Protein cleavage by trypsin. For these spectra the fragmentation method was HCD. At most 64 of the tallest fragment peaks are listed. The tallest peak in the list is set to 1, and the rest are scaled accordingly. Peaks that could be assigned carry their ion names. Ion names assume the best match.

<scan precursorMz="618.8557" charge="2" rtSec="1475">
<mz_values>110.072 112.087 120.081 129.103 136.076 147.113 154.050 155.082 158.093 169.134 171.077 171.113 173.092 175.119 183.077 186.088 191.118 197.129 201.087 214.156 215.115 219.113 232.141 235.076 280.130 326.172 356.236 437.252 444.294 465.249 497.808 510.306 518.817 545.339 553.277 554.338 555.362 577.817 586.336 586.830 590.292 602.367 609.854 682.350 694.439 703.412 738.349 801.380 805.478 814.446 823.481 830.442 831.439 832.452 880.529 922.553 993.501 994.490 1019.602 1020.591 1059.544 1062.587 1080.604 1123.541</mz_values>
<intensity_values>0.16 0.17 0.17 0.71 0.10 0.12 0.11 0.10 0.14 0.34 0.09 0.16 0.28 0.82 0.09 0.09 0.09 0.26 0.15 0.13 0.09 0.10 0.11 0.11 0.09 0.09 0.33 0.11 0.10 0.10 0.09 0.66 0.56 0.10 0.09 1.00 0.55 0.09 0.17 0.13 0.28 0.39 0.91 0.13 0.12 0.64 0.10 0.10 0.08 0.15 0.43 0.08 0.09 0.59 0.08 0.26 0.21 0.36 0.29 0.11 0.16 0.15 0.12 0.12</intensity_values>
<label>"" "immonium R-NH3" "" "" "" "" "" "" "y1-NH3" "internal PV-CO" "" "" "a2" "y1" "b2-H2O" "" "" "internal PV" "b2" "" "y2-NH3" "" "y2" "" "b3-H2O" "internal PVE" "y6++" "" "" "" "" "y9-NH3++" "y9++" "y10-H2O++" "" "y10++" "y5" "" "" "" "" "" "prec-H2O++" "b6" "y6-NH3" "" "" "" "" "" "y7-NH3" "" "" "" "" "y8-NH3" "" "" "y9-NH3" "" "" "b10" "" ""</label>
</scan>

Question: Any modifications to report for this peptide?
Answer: None.

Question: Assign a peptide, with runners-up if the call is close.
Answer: EAPVERPILGR
Confidence: 99%
Runners-up: none in contention
Probably mixed in: LGSM[Oxidation]ETGTGLVR (2+, m/z 618.82): b2 at 171.11 | y4 at 444.29 | y6 at 602.37 | y7 at 703.41 | y8 at 832.45 | y11 at 1123.54